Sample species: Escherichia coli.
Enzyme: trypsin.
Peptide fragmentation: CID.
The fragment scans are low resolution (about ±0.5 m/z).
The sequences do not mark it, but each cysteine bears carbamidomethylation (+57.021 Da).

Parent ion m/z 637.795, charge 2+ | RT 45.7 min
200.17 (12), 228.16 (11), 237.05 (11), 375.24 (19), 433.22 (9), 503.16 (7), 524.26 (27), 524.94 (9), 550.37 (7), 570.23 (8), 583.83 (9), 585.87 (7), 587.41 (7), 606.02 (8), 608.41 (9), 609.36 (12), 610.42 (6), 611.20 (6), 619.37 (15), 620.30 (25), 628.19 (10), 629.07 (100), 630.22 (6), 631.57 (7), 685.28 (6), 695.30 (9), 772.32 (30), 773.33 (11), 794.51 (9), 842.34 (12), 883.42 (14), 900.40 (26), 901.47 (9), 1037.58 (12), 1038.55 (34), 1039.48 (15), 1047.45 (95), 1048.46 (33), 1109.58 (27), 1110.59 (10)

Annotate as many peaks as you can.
{"y2 +AM[Oxidation]": 237.05, "y4 +PV": 433.22, "y5 +H": 570.23, "y6 +D": 685.28, "y7 +S": 772.32, "y8 +Q": 900.40, "y9 +F": 1047.45, "y9²⁺": 524.26, "b2 +NI": 228.16, "b3 +F": 375.24, "b4 +Q": 503.16, "b7 +SDH": 842.34, "b9 +PV": 1038.55, "b10 +A": 1109.58, "y8-NH3": 883.42, "a2": 200.17, "prec-H2O²⁺": 629.07, "y7 M+1": 773.33, "y8 M+1": 901.47, "b9 M+1": 1039.48, "y9 M+1": 1048.46, "b10 M+1": 1110.59}

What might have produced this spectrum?
1. NIFQSDHPVAM[Oxidation] 99%